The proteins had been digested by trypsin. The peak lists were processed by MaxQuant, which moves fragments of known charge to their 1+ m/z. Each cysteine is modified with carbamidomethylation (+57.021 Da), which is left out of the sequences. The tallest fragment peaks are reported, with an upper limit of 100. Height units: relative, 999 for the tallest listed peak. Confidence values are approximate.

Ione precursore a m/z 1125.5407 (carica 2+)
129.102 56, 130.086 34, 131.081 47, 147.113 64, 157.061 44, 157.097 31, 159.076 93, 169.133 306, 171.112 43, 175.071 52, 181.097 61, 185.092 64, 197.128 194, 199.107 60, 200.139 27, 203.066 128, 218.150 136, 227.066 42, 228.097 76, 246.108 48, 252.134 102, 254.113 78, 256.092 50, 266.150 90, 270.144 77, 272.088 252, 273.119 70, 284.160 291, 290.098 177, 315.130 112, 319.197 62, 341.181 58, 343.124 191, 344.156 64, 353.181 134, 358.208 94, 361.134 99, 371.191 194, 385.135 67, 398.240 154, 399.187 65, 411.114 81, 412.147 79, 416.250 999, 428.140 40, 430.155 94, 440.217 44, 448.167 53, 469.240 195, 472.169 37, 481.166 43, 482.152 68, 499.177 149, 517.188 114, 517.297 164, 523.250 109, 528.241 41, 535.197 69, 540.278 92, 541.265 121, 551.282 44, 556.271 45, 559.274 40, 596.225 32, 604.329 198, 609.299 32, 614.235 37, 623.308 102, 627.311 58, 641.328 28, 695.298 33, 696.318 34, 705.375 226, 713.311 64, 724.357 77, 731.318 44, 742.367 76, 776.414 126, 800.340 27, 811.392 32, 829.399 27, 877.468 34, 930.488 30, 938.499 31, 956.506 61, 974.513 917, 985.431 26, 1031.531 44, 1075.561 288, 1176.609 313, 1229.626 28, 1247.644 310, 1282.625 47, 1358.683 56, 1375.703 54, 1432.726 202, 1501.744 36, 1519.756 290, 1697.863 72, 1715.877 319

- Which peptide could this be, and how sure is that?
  {"SDSASSPVSGQATTPTATSTPTAK": "very high, 99%"}

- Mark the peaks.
  y1-H2O: 129.102
y1-NH3: 130.086
internal SA-CO: 131.081
y1: 147.113
internal SP-CO: 157.097
internal SA: 159.076
internal PV-CO: 169.133
internal TP-CO: 171.112
a2: 175.071
internal TP-H2O: 181.097
internal SP: 185.092
internal PV: 197.128
internal TP: 199.107
y2-H2O: 200.139
b2: 203.066
y2: 218.150
internal SAS-H2O: 228.097
internal SAS: 246.108
internal PTA-H2O: 252.134
internal SPV-H2O: 266.150
internal PTA: 270.144
b3-H2O: 272.088
internal SGQ: 273.119
internal SPV: 284.160
b3: 290.098
y3: 319.197
internal PVSG: 341.181
b4-H2O: 343.124
internal SGQA: 344.156
b4: 361.134
internal SSPV: 371.191
y4-H2O: 398.240
y4: 416.250
b5-H2O: 430.155
b5: 448.167
internal PVSGQ: 469.240
b6-H2O: 517.188
y5: 517.297
b6: 535.197
internal PVSGQA: 540.278
internal PTATST: 559.274
y6: 604.329
b7-H2O: 614.235
y7: 705.375
b8-H2O: 713.311
b8: 731.318
y8: 776.414
b9-H2O: 800.340
y9: 877.468
y10-H2O: 956.506
y10: 974.513
y11: 1075.561
y12: 1176.609
y13-H2O: 1229.626
y13: 1247.644
y14-NH3: 1358.683
y14: 1375.703
y15: 1432.726
y16-H2O: 1501.744
y16: 1519.756
y18-H2O: 1697.863
y18: 1715.877

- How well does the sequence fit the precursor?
  +0.4 ppm, based on a calculated m/z of 1125.5402.

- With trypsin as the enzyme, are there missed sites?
  The peptide contains none.